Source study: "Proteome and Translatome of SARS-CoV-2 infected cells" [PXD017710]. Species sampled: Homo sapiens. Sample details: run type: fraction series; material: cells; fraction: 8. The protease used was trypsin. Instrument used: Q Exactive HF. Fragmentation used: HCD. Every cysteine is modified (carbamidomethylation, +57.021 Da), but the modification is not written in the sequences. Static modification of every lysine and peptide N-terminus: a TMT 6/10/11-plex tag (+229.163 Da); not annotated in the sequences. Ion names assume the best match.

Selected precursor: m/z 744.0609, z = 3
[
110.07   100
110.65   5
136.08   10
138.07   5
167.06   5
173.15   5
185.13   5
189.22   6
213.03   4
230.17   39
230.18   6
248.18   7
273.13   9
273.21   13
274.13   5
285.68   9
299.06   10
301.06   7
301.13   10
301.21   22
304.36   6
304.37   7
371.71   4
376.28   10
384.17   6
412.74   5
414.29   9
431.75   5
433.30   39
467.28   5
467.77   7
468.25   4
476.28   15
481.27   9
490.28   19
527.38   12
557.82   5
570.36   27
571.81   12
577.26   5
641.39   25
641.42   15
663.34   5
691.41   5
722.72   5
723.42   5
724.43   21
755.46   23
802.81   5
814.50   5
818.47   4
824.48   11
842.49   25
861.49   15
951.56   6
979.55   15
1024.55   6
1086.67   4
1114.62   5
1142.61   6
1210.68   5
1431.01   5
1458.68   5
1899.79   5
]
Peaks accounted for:
- 110.07: immonium H
- 230.17: whole tag
- 433.30: y_2
- 570.36: y_3
- 842.49: b_6
- 641.39: y_4
- 755.46: b_5
- 301.21: b_1
- 724.43: y_5-CH4SO
- 490.28: b_7(2+)
- 979.55: b_7
- 861.49: y_6-CH4SO
- 641.42: b_4
- 273.21: a_1
- 527.38: b_3
- 571.81: b_8(2+)
- 824.48: b_6-H2O
- 301.13: int. HY
- 376.28: y_1
- 136.08: immonium Y
- 273.13: int. HY-CO
- 285.68: y_3(2+)
- 414.29: b_2
- 481.27: b_7-H2O(2+)
- 1024.55: y_7-CH4SO
- 951.56: a_7
- 1142.61: b_8
- 814.50: a_6
- 1458.68: y_10-NH3
- 1114.62: a_8
- 722.72: prec-CH4SO(3+)
Best hit: ALLNNSHYYHM(ox)AHGK, confident
Mass error: +4.0 ppm
Source protein: Dihydrolipoyl dehydrogenase, mitochondrial (DLD, P09622)
Location: 90-104